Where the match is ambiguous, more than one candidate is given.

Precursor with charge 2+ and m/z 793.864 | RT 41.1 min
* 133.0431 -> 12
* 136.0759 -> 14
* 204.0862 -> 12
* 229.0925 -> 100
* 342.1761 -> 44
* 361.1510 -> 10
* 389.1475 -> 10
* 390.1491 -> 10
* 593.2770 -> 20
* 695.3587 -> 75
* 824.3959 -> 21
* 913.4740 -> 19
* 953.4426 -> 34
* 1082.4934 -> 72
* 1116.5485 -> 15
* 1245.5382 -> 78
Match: NNLYEEEPSAQHR (secure, 99%)
Modifications: none; Share of listed intensity explained: 80%; Cleavages seen: 6 of 12; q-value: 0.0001; Order not shown by the fragments: P8-R13
Peaks accounted for: imm Y (136.0759), b2 (229.0925), b3 (342.1761), y6 (695.3587), y7 (824.3959), y8 (953.4426), y9 (1082.4934), y10 (1245.5382)

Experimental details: Peptides were generated by digestion with trypsin. Run on Q Exactive Plus.